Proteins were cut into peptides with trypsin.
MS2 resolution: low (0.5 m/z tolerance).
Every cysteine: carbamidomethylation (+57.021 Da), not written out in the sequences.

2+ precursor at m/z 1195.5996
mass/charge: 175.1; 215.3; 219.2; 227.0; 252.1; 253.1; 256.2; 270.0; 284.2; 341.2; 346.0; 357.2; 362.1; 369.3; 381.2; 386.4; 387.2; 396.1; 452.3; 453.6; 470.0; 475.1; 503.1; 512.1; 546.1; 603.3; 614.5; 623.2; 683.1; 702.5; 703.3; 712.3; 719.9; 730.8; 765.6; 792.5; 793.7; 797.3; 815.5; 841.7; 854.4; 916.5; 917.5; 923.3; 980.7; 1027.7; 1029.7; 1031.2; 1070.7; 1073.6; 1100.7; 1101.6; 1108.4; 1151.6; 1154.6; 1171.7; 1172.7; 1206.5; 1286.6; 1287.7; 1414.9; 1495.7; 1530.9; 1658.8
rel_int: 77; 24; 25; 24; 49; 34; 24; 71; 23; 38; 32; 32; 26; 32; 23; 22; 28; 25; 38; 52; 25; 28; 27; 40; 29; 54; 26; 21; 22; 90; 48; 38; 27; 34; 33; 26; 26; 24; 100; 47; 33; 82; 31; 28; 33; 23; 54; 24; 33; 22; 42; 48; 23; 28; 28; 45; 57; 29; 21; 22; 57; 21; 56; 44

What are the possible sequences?
- LSSVTEDEDQDAALTIVTVLDR	near certain

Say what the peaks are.
815.5: y7, 702.5: y6, 916.5: y8, 175.1: y1, 270.0: b3-H2O, 1414.9: y13, 1029.7: y9, 603.3: y5, 703.3: y6 iso1, 1171.7: y11, 1658.8: y15, 1100.7: y10, 765.6: y14²⁺, 369.3: b4-H2O, 917.5: y8 iso1, 387.2: b4, 1154.6: y11-NH3, 1287.7: y12 iso1, 1286.6: y12

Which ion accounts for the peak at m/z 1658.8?
m/z 1658.8 represents y15, namely the last 15 residues (EDQDAALTIVTVLDR), charge 1+.

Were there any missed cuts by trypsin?
It has none.